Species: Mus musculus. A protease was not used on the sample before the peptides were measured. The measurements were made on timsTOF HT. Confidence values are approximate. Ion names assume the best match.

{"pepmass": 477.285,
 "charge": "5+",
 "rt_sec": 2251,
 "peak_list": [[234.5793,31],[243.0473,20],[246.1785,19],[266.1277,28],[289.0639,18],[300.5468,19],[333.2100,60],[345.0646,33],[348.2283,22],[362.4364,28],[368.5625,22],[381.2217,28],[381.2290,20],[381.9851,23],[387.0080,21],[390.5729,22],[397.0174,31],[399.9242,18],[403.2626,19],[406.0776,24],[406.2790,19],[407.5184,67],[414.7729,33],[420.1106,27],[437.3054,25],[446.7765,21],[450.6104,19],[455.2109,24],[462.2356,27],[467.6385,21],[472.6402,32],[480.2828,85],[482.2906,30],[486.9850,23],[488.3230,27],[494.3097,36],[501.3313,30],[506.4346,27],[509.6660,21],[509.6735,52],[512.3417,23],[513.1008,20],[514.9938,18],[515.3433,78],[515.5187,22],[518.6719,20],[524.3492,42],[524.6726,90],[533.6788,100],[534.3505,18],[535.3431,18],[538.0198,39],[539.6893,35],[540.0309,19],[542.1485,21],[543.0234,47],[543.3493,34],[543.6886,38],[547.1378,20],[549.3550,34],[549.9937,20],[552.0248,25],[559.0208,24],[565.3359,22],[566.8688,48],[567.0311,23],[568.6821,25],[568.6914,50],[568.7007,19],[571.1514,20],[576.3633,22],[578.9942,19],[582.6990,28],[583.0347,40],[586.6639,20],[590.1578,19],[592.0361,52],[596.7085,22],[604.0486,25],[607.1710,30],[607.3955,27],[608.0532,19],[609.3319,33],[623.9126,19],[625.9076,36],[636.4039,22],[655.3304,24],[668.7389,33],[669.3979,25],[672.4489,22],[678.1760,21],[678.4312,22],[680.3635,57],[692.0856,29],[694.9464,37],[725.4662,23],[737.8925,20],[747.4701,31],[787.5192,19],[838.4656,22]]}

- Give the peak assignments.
  246.1785  y2
333.2100  y3
480.2828  y4
609.3319  y5
680.3635  y6
549.9937  y14+++
381.2217  b3
494.3097  b4
607.3955  b5
566.8688  b9++
486.9850  b12+++
524.6726  b13+++
592.0361  b15+++

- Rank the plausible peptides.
  [Gln->pyro-Glu]-QLRLLQRLKTKPLMAEFSVK
P(correct): 99%

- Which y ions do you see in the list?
  y2, y3, y4, y5, y6 and y14.

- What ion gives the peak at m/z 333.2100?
  At m/z 333.2100: y3, corresponding to the last 3 residues (SVK), charge 1+.

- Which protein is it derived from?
  Inter-alpha-trypsin inhibitor heavy chain H5 (Itih5, Q8BJD1), residues 38 to 57; it is shared, with other genes numbering 1.

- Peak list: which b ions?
  b3, b4, b5, b9, b12, b13 and b15.